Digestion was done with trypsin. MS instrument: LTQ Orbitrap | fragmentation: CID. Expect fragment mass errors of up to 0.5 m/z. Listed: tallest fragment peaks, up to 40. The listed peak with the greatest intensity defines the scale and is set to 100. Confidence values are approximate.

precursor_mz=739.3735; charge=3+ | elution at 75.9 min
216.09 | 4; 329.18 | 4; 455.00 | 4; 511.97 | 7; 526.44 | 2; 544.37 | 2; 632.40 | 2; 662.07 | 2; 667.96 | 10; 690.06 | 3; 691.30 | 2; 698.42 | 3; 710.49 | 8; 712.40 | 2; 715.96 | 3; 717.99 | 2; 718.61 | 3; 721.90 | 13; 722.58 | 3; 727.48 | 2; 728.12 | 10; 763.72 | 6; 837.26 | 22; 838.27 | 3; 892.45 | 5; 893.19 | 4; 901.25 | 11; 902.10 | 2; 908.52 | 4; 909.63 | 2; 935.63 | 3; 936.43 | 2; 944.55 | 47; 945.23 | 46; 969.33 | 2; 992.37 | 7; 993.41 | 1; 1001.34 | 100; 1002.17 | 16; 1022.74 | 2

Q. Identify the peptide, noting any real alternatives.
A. SQLSQFM[+15.9949]DQINPLAELTHK, 0.99

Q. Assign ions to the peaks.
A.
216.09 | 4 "b2+"; 329.18 | 4 "b3+"; 455.00 | 4 "unknown"; 511.97 | 7 "y9++"; 526.44 | 2 "unknown"; 544.37 | 2 "b5+"; 632.40 | 2 "unknown"; 662.07 | 2 "unknown"; 667.96 | 10 "y17+++"; 690.06 | 3 "y12++"; 691.30 | 2 "unknown"; 698.42 | 3 "y6+"; 710.49 | 8 "unknown"; 712.40 | 2 "unknown"; 715.96 | 3 "unknown"; 717.99 | 2 "unknown"; 718.61 | 3 "unknown"; 721.90 | 13 "unknown"; 722.58 | 3 "unknown"; 727.48 | 2 "unknown"; 728.12 | 10 "unknown"; 763.72 | 6 "unknown"; 837.26 | 22 "y14++"; 838.27 | 3 "unknown"; 892.45 | 5 "unknown"; 893.19 | 4 "unknown"; 901.25 | 11 "y15++"; 902.10 | 2 "unknown"; 908.52 | 4 "y8+"; 909.63 | 2 "y8+ isotope"; 935.63 | 3 "unknown"; 936.43 | 2 "unknown"; 944.55 | 47 "y16++"; 945.23 | 46 "unknown"; 969.33 | 2 "unknown"; 992.37 | 7 "unknown"; 993.41 | 1 "unknown"; 1001.34 | 100 "y17++"; 1002.17 | 16 "unknown"; 1022.74 | 2 "unknown"

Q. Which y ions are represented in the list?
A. y6, y8, y9, y12, y14, y15, y16 and y17.

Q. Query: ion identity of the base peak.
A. m/z 1001.34 corresponds to y17++, i.e. the last 17 residues (LSQFMDQINPLAELTHK), charge 2+.

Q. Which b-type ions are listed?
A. b2, b3 and b5.

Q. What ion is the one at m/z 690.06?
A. The signal at m/z 690.06 corresponds to y12++, namely the last 12 residues (DQINPLAELTHK), charge 2+.